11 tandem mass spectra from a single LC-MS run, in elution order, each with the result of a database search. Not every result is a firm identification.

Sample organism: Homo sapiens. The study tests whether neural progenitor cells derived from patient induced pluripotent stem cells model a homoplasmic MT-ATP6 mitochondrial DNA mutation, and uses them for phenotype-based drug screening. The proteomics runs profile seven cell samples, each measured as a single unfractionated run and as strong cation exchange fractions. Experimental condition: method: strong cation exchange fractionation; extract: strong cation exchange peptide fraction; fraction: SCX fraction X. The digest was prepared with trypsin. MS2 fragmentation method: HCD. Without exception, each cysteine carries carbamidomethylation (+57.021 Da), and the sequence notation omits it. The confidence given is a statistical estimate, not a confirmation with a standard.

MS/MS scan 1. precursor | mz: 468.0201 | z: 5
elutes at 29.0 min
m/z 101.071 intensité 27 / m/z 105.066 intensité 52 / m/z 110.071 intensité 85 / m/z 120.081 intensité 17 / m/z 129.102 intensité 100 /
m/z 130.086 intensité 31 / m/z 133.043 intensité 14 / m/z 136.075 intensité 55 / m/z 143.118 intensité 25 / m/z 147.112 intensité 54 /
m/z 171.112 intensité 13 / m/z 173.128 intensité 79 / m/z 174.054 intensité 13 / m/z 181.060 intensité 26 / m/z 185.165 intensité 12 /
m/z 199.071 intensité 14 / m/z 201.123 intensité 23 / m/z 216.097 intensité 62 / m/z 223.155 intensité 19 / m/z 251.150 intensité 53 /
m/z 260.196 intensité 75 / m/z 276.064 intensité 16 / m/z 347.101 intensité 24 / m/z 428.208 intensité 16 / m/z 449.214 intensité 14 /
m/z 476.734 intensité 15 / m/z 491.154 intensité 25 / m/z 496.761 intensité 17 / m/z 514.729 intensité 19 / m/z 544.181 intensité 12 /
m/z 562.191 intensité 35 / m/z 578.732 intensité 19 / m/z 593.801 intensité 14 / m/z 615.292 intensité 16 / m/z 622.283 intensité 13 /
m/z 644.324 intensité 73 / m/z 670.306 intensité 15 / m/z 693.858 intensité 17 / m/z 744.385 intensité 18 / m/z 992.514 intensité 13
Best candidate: SQCDAASQTVTGHHLETHDLK as its M+1 isotope (fairly confident, 90%)
Formula: C95H151N31O36S
Calculated mass: 2334.0659 Da
Backbone bonds with an ion: 10 of 20
Neutral mass: 2335.064 Da (M+1 peak)
Peak labels: {"Q immonium": 101.071, "H immonium": 110.071, "y1-18": 129.102, "y1-17": 130.086, "C(cam) immonium": 133.043, "y1": 147.112, "internal TV-28": 173.128, "b2-17": 199.071, "internal TV": 201.123, "b2": 216.097, "internal HL-28": 223.155, "internal HL": 251.150, "y2": 260.196, "internal CD": 276.064, "internal CDA": 347.101, "b4": 491.154, "y8(2+)": 496.761, "b5-18": 544.181, "b5": 562.191, "y10(2+)": 593.801, "y11(2+)": 644.324, "y12(2+)": 693.858, "y13(2+)": 744.385, "y8": 992.514}

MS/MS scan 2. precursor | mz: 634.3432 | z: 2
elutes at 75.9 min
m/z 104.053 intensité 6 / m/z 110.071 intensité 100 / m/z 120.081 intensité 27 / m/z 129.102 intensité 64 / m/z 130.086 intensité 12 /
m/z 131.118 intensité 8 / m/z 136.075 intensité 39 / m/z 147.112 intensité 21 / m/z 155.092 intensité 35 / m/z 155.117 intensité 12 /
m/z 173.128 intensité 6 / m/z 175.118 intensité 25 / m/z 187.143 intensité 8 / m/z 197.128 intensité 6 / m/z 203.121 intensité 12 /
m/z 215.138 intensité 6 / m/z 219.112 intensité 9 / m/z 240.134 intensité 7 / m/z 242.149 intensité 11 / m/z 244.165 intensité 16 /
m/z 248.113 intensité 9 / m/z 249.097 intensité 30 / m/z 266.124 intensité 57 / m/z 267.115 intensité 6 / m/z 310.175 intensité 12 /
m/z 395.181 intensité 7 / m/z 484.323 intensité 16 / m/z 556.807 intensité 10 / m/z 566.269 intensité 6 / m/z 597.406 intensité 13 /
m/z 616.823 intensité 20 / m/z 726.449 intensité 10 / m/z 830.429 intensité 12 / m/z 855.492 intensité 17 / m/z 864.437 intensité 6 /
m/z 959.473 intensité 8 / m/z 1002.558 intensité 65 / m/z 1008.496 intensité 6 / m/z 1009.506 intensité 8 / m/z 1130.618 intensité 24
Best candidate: HQFEELPVLR (confident, 99%)
Formula: C58H90N16O16
Calculated mass: 1266.6721 Da
Backbone bonds with an ion: 7 of 9
Neutral mass: 1266.672 Da
Peak labels: {"H immonium": 110.071, "F immonium": 120.081, "y1": 175.118, "internal PV": 197.128, "b2-18": 248.113, "b2-17": 249.097, "b2": 266.124, "b3-18": 395.181, "y4": 484.323, "y9-18(2+)": 556.807, "y5": 597.406, "y6": 726.449, "y7": 855.492, "y8": 1002.558, "y9": 1130.618}

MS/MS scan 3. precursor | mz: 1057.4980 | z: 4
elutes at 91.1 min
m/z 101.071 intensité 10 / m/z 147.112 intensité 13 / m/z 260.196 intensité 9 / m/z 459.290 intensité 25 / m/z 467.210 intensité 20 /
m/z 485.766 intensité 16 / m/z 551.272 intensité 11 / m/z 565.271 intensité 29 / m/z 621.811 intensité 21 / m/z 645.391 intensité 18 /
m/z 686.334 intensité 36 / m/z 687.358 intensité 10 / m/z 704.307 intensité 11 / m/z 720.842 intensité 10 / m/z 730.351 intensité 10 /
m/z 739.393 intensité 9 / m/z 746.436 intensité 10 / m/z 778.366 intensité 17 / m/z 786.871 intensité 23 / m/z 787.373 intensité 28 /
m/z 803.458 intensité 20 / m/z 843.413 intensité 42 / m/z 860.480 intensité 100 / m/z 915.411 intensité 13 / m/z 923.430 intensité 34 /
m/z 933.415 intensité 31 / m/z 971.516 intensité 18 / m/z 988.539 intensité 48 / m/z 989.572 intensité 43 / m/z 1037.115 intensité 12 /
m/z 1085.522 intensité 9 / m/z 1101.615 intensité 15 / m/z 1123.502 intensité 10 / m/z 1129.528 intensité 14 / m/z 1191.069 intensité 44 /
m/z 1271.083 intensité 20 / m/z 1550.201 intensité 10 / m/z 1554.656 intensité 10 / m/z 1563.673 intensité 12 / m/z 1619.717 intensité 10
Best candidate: ATEQHHTQPVLESNLCPDWPSHSEDASALQGGTSVAQIK as its M+1 isotope (fairly confident, 90%)
Formula: C179H277N53O64S
Calculated mass: 4224.9771 Da
Backbone bonds with an ion: 17 of 38
Neutral mass: 4225.963 Da (M+1 peak)
Peak labels: {"Q immonium": 101.071, "y1": 147.112, "y2": 260.196, "y4": 459.290, "b8(2+)": 467.210, "y10-18(2+)": 485.766, "b10(2+)": 565.271, "b11(2+)": 621.811, "y6": 645.391, "b12(2+)": 686.334, "b6": 704.307, "b13-18(2+)": 720.842, "y7": 746.436, "b14(2+)": 786.871, "b14(2+) iso1": 787.373, "y8": 803.458, "b15(2+)": 843.413, "y9": 860.480, "b8-18": 915.411, "b16(2+)": 923.430, "b8": 933.415, "y10-17": 971.516, "y10": 988.539, "y11": 1101.615, "b10": 1129.528, "y23(2+)": 1191.069, "y24(2+)": 1271.083, "b28-17(2+)": 1554.656, "b29(2+)": 1619.717}

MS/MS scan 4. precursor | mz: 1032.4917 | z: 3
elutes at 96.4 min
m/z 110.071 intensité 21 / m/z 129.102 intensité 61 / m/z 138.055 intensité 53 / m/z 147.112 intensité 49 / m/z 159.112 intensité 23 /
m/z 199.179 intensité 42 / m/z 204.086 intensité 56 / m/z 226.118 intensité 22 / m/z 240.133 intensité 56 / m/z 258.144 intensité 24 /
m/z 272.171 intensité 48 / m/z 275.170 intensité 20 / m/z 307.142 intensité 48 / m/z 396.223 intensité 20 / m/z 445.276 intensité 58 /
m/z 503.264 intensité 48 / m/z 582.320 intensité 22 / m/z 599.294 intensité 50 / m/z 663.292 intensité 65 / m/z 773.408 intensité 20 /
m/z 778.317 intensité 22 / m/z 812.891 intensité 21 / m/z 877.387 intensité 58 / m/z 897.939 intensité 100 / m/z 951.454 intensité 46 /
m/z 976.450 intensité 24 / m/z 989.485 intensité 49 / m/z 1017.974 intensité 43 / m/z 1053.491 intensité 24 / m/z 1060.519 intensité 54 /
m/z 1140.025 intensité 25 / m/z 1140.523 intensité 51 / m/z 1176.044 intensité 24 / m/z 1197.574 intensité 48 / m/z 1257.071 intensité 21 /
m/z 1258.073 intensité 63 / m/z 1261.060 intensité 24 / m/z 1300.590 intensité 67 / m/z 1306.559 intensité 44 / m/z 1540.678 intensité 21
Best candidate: SVGPLQYASHMEPQVCLHASEAQEGLQK as its M+1 isotope (fairly confident, 90%)
Formula: C132H208N38O44S2
Calculated mass: 3093.4648 Da
Backbone bonds with an ion: 11 of 27
Neutral mass: 3094.453 Da (M+1 peak)
Peak labels: {"H immonium": 110.071, "y1-18": 129.102, "y1": 147.112, "a2": 159.112, "b3-18": 226.118, "y2-17": 258.144, "y2": 275.170, "internal GPLQ": 396.223, "y4": 445.276, "b6": 582.320, "y11(2+)": 599.294, "y7": 773.408, "b15(2+)": 812.891, "y16(2+)": 897.939, "y9": 989.485, "b18(2+)": 1017.974, "b19(2+)": 1053.491, "y10": 1060.519, "y20(2+)": 1140.025, "y20(2+) iso1": 1140.523, "y11": 1197.574, "y22(2+)": 1257.071, "b12": 1300.590}

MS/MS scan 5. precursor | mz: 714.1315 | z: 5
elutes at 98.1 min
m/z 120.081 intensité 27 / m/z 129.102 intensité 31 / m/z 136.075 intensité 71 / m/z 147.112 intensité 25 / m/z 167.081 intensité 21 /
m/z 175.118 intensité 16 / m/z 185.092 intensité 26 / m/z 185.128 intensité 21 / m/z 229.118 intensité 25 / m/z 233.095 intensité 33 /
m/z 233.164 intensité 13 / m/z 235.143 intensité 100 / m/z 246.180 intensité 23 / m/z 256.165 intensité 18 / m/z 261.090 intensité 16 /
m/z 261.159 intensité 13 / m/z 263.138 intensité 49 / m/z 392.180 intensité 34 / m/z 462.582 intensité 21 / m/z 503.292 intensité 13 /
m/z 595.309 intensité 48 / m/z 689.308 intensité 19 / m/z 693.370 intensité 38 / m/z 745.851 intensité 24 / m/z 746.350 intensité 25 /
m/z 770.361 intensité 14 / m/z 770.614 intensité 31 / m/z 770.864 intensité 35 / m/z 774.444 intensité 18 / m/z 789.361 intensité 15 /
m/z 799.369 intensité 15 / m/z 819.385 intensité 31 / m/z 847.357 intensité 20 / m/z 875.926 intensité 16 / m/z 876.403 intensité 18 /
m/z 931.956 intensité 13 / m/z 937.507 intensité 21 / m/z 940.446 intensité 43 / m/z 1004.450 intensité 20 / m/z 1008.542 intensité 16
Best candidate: EMIDPDKFCSLCHATFNDPVMAQQHYVGKK (tentative, 60%)
Neutral mass: 3565.621 Da
Peak labels: {"F immonium": 120.081, "y1-18": 129.102, "Y immonium": 136.075, "y1": 147.112, "a2": 233.095, "b2": 261.090, "y12(3+)": 462.582, "y10(2+)": 595.309, "y12(2+)": 693.370, "y16(2+)": 931.956}

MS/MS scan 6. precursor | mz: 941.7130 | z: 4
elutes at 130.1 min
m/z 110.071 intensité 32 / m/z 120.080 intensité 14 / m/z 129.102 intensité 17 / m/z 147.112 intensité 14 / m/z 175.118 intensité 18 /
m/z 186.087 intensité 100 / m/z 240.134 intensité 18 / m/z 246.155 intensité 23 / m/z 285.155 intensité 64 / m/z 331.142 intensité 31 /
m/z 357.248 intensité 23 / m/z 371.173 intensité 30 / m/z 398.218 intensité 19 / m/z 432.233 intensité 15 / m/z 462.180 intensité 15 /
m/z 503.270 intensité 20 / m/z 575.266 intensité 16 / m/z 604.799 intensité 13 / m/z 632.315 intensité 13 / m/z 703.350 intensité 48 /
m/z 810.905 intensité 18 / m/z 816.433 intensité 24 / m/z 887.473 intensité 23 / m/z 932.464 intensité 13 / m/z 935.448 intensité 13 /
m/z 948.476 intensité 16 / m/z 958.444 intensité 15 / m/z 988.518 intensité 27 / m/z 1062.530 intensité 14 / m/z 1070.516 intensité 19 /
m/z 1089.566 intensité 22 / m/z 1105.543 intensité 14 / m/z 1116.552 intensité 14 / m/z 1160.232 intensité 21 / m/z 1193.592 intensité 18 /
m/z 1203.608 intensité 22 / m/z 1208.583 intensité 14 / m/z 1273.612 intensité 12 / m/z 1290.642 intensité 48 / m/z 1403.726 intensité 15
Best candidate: ANVMSSQLHSLTHFSDISALTGGTVHLDEDQNPIK as its M+1 isotope (fairly confident, 85%)
Formula: C161H256N46O56S
Calculated mass: 3761.8319 Da
Backbone bonds with an ion: 11 of 34
Neutral mass: 3762.823 Da (M+1 peak)
Peak labels: {"H immonium": 110.071, "F immonium": 120.080, "y1-18": 129.102, "y1": 147.112, "b2": 186.087, "b3": 285.155, "y3": 357.248, "y10(2+)": 604.799, "y18(3+)": 632.315, "y26(3+)": 932.464, "y8": 958.444, "b20(2+)": 1070.516, "y21(2+)": 1105.543, "y31(3+)": 1116.552, "y32(3+)": 1160.232, "y10": 1208.583}

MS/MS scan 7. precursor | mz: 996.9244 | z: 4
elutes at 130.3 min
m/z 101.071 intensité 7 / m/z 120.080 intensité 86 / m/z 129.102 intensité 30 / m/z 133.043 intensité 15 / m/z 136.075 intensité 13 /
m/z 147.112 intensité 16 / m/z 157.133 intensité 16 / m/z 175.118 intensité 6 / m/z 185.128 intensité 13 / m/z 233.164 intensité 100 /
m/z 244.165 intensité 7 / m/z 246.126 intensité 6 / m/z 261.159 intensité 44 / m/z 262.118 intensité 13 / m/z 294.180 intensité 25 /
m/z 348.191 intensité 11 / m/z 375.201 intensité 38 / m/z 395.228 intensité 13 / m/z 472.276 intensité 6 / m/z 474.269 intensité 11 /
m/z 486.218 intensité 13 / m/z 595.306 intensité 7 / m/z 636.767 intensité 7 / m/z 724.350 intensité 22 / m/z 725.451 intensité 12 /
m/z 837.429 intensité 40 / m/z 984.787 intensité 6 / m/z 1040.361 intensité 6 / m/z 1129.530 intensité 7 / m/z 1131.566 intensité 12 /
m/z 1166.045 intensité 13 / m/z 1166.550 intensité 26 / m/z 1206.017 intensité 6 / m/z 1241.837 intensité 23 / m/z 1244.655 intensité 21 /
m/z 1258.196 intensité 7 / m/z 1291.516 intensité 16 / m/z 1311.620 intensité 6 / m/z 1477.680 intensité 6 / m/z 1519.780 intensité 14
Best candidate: IFSCSFCHNFLCEDDQFEHQASCQVLEAETFK as its M+1 isotope (fairly confident, 90%)
Formula: C172H247N45O57S4
Calculated mass: 3982.6695 Da
Backbone bonds with an ion: 10 of 31
Neutral mass: 3983.668 Da (M+1 peak)
Peak labels: {"Q immonium": 101.071, "F immonium": 120.080, "y1-18": 129.102, "C(cam) immonium": 133.043, "y1": 147.112, "a2": 233.164, "b2": 261.159, "internal NF": 262.118, "y2": 294.180, "b3": 348.191, "internal NFL": 375.201, "y3": 395.228, "y5": 595.306, "y6": 724.350, "y7": 837.429, "y20(2+)": 1206.017, "y30(3+)": 1241.837, "y11": 1311.620}

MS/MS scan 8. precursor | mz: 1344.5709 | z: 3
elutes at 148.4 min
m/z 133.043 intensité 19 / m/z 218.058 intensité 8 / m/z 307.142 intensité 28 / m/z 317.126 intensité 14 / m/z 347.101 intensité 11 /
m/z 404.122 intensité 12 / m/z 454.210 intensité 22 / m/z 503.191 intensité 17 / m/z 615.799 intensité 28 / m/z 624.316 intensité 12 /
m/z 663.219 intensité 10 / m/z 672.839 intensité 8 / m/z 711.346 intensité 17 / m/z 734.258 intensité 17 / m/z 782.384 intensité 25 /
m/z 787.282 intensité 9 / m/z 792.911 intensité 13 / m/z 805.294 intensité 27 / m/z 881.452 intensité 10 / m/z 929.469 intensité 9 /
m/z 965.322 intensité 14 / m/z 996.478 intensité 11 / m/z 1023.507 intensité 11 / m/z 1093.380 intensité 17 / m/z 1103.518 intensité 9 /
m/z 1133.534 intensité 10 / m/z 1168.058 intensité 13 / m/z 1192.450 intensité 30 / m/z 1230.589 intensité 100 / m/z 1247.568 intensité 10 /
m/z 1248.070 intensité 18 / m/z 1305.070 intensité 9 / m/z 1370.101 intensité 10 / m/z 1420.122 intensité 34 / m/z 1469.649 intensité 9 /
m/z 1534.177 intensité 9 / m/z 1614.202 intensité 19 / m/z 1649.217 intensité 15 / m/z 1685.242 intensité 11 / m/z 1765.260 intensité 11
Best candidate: VGCGECAACQVTEDCGACSTCLLQLPHDVASGLFCK as its M+1 isotope (fairly confident, 90%)
Formula: C162H260N48O58S7
Calculated mass: 4029.6916 Da
Backbone bonds with an ion: 23 of 35
Neutral mass: 4030.691 Da (M+1 peak)
Peak labels: {"C(cam) immonium": 133.043, "internal GC": 218.058, "y2": 307.142, "b3": 317.126, "internal CGE": 347.101, "internal GCGE": 404.122, "y3": 454.210, "b5": 503.191, "y11(2+)": 615.799, "y5": 624.316, "b6": 663.219, "y6": 711.346, "b7": 734.258, "y7": 782.384, "b8-18": 787.282, "y14(2+)": 792.911, "b8": 805.294, "y8": 881.452, "y16(2+)": 929.469, "b9": 965.322, "y9": 996.478, "y18(2+)": 1023.507, "b10": 1093.380, "y19(2+)": 1103.518, "y10": 1133.534, "b11": 1192.450, "y11": 1230.589, "y22(2+)": 1247.568, "y22(2+) iso1": 1248.070, "y23(2+)": 1305.070, "y25(2+)": 1420.122, "y26(2+)": 1469.649, "y29(2+)": 1649.217}

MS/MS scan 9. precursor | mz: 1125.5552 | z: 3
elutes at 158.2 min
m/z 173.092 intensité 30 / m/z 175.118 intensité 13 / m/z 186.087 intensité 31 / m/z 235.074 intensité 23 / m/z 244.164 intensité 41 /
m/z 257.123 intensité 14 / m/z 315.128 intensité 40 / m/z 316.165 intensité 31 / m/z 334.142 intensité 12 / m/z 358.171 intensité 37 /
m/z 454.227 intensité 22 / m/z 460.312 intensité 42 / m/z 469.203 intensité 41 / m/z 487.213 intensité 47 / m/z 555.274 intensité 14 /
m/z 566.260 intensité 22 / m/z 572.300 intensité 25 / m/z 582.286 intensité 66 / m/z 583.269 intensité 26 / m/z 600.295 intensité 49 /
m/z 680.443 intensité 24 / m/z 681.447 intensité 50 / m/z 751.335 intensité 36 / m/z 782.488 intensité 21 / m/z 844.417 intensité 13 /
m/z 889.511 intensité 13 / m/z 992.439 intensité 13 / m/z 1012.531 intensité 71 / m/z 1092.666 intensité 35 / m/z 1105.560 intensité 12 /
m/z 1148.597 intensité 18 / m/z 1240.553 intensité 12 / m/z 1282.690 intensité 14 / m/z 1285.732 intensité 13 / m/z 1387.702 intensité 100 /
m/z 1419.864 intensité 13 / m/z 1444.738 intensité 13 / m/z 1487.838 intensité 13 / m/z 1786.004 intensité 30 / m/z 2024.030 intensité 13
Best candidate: TAGQELPFAYSGQPGGSGLSSVAGHTDLIDSLLK as its M+1 isotope (leaning, 65%) / TAGQELPFAYSGQ(deam)PGGSGLSSVAGHTDLIDSLLK (doubtful, 25%)
The 1 Da shift has two readings: isotope or deamidation.
Neutral mass: 3373.644 Da (M+1 peak)
Peak labels, taking the likeliest candidate: {"b2": 173.092, "internal GQ": 186.087, "internal AGQ": 257.123, "internal GQE": 315.128, "internal PFA": 316.165, "b4": 358.171, "y4": 460.312, "b5-18": 469.203, "b5": 487.213, "internal PFAYS": 566.260, "a6": 572.300, "b6-18": 582.286, "b6-17": 583.269, "b6": 600.295, "b8": 844.417, "y21(2+)": 1012.531, "y24(2+)": 1148.597, "y12": 1282.690, "y28(2+)": 1387.702}

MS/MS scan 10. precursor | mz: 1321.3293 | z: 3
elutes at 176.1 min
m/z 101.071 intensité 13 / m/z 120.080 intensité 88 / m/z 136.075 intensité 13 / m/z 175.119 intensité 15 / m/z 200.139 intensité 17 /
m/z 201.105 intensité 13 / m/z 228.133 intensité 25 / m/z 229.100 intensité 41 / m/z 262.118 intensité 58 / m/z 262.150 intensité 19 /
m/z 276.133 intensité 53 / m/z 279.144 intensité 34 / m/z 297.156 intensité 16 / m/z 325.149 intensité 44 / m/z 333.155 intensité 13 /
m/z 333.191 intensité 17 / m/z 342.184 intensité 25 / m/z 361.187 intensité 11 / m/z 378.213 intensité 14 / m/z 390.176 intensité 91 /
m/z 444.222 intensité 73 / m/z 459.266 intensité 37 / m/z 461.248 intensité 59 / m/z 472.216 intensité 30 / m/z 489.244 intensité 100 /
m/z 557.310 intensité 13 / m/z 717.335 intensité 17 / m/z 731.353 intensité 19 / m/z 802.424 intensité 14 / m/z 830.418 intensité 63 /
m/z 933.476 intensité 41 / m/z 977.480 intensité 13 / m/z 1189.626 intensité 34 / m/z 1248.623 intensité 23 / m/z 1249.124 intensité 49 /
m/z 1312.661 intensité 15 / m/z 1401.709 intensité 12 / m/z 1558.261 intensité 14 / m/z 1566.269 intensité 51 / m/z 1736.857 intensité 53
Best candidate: GGFQVPMIPDYLFPQQQGDLGLGTPDQKPFQGLESR as its M+1 isotope (fairly confident, 90%)
Formula: C179H270N46O54S
Calculated mass: 3959.9516 Da
Backbone bonds with an ion: 11 of 35
Neutral mass: 3960.966 Da (M+1 peak)
Peak labels: {"Q immonium": 101.071, "F immonium": 120.080, "Y immonium": 136.075, "y1": 175.119, "internal QV-28": 200.139, "internal PM-28": 201.105, "internal QV": 228.133, "internal PM": 229.100, "b3": 262.118, "y2": 262.150, "internal FQ": 276.133, "internal GFQ": 333.155, "internal PMI": 342.184, "b4": 390.176, "a5": 461.248, "b5-17": 472.216, "b5": 489.244, "b7": 717.335, "a8": 802.424, "b8": 830.418, "y8": 933.476, "y10": 1189.626, "y23(2+)": 1248.623, "y23(2+) iso1": 1249.124, "y12": 1401.709, "y28(2+)": 1566.269, "y31(2+)": 1736.857}

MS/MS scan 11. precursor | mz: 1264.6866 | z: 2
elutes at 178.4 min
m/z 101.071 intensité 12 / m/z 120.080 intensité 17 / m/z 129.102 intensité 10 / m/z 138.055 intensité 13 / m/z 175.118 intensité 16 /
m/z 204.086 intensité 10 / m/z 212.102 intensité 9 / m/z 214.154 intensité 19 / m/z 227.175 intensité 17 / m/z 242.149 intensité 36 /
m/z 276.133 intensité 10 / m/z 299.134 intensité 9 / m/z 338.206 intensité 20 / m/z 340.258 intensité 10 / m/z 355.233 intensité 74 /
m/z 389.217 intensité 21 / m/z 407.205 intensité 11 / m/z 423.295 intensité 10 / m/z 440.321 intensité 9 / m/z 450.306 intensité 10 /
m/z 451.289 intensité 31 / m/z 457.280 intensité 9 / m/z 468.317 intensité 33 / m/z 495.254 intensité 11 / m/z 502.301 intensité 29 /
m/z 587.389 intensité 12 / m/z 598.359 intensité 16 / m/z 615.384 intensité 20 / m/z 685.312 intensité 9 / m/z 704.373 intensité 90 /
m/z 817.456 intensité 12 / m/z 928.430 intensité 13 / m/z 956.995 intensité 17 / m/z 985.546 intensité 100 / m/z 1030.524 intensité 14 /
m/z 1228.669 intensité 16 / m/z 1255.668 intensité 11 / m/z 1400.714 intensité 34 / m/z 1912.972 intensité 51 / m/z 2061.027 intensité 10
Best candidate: QLLLFPNSTIGDSGVPALPSLTMR as its M+1 isotope (fairly confident, 90%)
Formula: C113H187N29O34S
Calculated mass: 2526.3516 Da
Backbone bonds with an ion: 11 of 23
Neutral mass: 2527.359 Da (M+1 peak)
Peak labels: {"a1": 101.071, "F immonium": 120.080, "y1": 175.118, "internal PN": 212.102, "a2": 214.154, "internal LL": 227.175, "b2": 242.149, "internal PNS": 299.134, "b3-17": 338.206, "internal LLL": 340.258, "b3": 355.233, "y3": 407.205, "a4": 440.321, "b4-18": 450.306, "b4-17": 451.289, "b4": 468.317, "a5": 587.389, "b5-17": 598.359, "b5": 615.384, "y6": 704.373, "y7": 817.456, "y19(2+)": 956.995, "y9": 985.546, "y20(2+)": 1030.524, "y12": 1228.669, "prec-17(2+)": 1255.668, "y14": 1400.714, "y19": 1912.972}